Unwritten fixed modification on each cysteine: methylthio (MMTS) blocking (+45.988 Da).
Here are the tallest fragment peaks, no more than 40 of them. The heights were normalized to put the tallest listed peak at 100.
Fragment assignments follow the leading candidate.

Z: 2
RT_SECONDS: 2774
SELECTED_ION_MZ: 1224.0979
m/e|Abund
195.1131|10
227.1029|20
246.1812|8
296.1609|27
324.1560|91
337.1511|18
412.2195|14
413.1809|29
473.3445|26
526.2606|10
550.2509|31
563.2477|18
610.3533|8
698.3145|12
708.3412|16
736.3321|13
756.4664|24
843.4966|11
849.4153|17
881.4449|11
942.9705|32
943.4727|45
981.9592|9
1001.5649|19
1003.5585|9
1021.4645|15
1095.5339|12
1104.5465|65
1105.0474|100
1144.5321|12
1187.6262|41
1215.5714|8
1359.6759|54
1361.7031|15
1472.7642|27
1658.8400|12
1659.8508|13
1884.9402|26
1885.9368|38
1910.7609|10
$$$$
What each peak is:
| m/z | ion |
|---|---|
| 195.1131 | internal PP |
| 227.1029 | internal PE |
| 246.1812 | y2 |
| 324.1560 | internal PPE |
| 337.1511 | b3 |
| 412.2195 | internal PADK |
| 413.1809 | internal PEW |
| 473.3445 | y4 |
| 550.2509 | internal PPEPE |
| 563.2477 | b5 |
| 610.3533 | internal PADKVV |
| 698.3145 | internal PEWIGD |
| 736.3321 | internal PPEPEW |
| 756.4664 | y7 |
| 843.4966 | y8 |
| 942.9705 | y18(2+) |
| 943.4727 | y18(2+) M+1 |
| 1001.5649 | y10 |
| 1095.5339 | y21-H2O(2+) |
| 1104.5465 | y21(2+) |
| 1105.0474 | y21(2+) M+1 |
| 1187.6262 | y12 |
| 1215.5714 | prec-NH3(2+) |
| 1359.6759 | y14 |
| 1472.7642 | y15 |
| 1658.8400 | y16 |
| 1659.8508 | y16 M+1 |
| 1884.9402 | y18 |
| 1885.9368 | y18 M+1 |
Assignment: [Gln->pyro-Glu]-QQPPEPEWIGDGEGTSPADKVVK (0.99)
Mods: cyclisation to pyroglutamate on the N-terminus
Calculated mass: 2446.1652 Da
Error: +6.5 ppm
Intensity explained: 85%
Cleavages seen: 12 of 22
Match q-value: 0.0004
From protein: ATP-binding cassette sub-family F member 1 (Abcf1, Q6P542)
Protein's organism: Mus musculus
Observed mass: 2446.181 Da
Residues whose order the peaks leave open: Q1-Q2, P4-E5, P6-E7, G10-D11, G12-E13, G14-T15, P17-D19, K20-V21, V22-K23

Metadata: Taxon: Mus musculus. Digest: trypsin. MS used: Q Exactive.